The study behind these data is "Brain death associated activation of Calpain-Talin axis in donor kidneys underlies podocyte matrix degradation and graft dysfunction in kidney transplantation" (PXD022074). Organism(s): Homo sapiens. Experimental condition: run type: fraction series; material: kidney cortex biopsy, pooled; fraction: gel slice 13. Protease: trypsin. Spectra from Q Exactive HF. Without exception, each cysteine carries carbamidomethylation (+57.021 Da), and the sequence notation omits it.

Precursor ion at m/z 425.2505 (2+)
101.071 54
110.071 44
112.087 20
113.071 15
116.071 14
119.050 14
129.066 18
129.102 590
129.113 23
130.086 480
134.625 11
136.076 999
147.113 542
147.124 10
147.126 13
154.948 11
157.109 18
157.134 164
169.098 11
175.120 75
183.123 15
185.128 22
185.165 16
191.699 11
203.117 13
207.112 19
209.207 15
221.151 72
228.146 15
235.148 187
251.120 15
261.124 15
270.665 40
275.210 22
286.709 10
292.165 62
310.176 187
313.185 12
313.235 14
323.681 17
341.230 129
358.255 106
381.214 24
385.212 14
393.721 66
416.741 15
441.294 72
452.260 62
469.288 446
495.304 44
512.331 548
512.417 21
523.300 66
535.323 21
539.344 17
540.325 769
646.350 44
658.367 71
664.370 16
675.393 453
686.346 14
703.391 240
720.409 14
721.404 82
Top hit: RALQAYK (high, 85%)
Mods: none
Molecular formula: C38H64N12O10
Monoisotopic mass: 848.4868 Da
Precursor mass error: -0.5 ppm
Explained intensity: 86%
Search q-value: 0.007
Protein's organism: Homo sapiens
Identified fragments:
| m/z | ion |
|---|---|
| 147.11 | y1 |
| 310.18 | y2 |
| 381.21 | y3 |
| 228.15 | b2 |
| 341.23 | b3 |
| 469.29 | b4 |
| 235.15 | b4^2 |
| 540.33 | b5 |
| 270.67 | b5^2 |
| 703.39 | b6 |
| 129.10 | y1-H2O |
| 130.09 | y1-NH3 |
| 292.17 | y2-H2O |
| 452.26 | b4-NH3 |
| 523.30 | b5-NH3 |
| 129.11 | a1 |
| 313.24 | a3 |
| 441.29 | a4 |
| 512.33 | a5 |
| 675.39 | a6 |
| 416.74 | p-NH3^2 |
| 157.13 | int(AL-CO) |
| 185.13 | int(AL) |
| 313.19 | int(ALQ) |
| 101.07 | Q immonium |
| 112.09 | R-NH3 immonium |
| 136.08 | Y immonium |